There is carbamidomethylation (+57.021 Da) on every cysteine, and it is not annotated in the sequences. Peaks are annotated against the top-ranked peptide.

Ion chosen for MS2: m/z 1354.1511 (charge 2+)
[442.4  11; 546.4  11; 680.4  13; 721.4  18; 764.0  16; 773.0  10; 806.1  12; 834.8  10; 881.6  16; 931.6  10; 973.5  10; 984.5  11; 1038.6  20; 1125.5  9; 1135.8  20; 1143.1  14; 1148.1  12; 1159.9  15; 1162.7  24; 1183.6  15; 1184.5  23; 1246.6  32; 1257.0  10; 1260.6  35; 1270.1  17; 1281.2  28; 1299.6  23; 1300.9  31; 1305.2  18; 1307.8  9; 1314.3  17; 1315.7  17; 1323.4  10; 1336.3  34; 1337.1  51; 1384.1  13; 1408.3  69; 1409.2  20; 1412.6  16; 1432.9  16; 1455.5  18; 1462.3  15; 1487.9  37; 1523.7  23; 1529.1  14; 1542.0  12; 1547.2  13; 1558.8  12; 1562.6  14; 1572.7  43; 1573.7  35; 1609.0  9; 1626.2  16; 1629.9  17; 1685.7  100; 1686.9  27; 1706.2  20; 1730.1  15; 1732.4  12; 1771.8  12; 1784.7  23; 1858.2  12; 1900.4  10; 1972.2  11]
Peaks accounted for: 680.4 is b7, 881.6 is y7, 1135.8 is b12, 1184.5 is y10, 1299.6 is y11, 1412.6 is y12, 1523.7 is b15, 1572.7 is y13, 1573.7 is y13+i, 1685.7 is y14, 1686.9 is y14+i, 1784.7 is y15
Likeliest peptide: VPALVEAGADVLCIDSSEGFSEWQK
Reliability: 90%
Modifications: only the fixed ones
Molecular formula: C119H183N29O41S
Calculated mass: 2706.2847 Da
Precursor error: +1.1 ppm
Share of listed intensity explained: 28%

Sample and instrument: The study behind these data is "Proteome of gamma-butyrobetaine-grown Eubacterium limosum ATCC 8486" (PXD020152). The biological material was derived from Eubacterium limosum. Experimental condition: strain: ATCC 8486; genome: CP019962.1; material: cells; treatment: gamma-butyrobetaine as growth substrate; dose: 50 mM; medium: defined anaerobic low salt medium. Proteolysis was carried out with trypsin. The experiment used Orbitrap Fusion as its mass spectrometer. Expect fragment mass errors of up to 0.5 m/z.